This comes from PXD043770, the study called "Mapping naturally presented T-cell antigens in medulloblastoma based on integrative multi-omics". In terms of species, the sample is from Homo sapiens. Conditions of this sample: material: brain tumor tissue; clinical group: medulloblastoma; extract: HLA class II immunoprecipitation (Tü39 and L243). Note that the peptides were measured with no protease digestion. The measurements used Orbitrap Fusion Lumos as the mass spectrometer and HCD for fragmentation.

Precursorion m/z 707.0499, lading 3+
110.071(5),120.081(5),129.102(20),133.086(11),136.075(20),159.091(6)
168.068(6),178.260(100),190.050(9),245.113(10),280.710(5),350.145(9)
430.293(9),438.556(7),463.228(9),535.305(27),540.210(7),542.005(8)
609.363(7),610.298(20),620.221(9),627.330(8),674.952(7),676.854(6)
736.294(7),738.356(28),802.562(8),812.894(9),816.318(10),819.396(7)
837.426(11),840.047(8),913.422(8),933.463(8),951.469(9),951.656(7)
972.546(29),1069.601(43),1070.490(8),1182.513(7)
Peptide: [-17.0265]-QTHIFQVNVPPVIRVYPE
Confidence: secure
Lower-ranked matches: nothing close
Mods: cyclisation to pyroglutamate on the N-terminus | Elemental formula: C100H151N25O26 | Theoretical neutral mass: 2118.1262 Da | Mass error: +0.8 ppm | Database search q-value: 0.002 | Organism: Homo sapiens | Stretches of unproven order: Q1-H3, P11-Y16, P17-E18
Fragment annotation:
m/z 110.071: imm. H
m/z 120.081: imm. F
m/z 136.075: imm. Y
m/z 245.113: y2
m/z 350.145: b3
m/z 463.228: b4
m/z 535.305: y9^2
m/z 610.298: b5
m/z 738.356: b6
m/z 837.426: b7
m/z 933.463: b8-H2O
m/z 951.469: b8
m/z 972.546: y8
m/z 1069.601: y9